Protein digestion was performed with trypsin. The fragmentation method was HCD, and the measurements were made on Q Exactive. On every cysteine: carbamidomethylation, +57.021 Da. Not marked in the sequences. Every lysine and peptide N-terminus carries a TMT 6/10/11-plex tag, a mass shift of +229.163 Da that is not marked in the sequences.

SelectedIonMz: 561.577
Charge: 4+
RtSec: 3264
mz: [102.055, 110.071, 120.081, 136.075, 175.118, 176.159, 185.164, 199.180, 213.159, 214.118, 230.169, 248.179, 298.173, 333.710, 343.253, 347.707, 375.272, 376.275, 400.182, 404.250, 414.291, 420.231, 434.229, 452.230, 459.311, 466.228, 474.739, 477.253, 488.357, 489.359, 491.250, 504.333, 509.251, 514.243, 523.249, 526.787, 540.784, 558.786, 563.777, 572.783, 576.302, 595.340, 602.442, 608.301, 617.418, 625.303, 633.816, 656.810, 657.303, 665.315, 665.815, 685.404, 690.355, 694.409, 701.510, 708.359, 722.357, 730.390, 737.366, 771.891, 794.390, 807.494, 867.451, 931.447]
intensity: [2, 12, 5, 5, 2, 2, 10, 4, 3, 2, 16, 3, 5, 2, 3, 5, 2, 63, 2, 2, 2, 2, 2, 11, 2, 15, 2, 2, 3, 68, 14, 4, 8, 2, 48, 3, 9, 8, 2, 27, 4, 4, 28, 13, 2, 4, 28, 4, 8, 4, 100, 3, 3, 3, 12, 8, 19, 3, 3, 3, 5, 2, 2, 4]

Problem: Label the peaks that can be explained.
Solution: 376.28 (y1) | 489.36 (y2) | 602.44 (y3) | 701.51 (y4) | 737.37 (b5) | 794.39 (b6) | 931.45 (b7) | 466.23 (b7 2+) | 523.25 (b8 2+) | 572.78 (b9 2+) | 608.30 (b10 2+) | 665.82 (b11 2+) | 722.36 (b12 2+) | 771.89 (b13 2+) | 730.39 (b6-CH4SO) | 867.45 (b7-CH4SO) | 514.24 (b8-H2O 2+) | 563.78 (b9-H2O 2+) | 656.81 (b11-H2O 2+) | 657.30 (b11-NH3 2+) | 185.16 (internal LV-CO) | 213.16 (internal LV) | 214.12 (internal NV) | 400.18 (internal NVAD) | 110.07 (H immonium) | 230.17 (tag ion)

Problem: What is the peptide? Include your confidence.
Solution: GTM[+15.9949]TTGHNVADLVVILK
Chance of being right: 0.99
Looks chimeric with: LHDVLMELQK (3+, m/z 562.00): 504.33 (y2) | 595.34 (b3) | 617.42 (y3) | 694.41 (b4) | 807.49 (b5)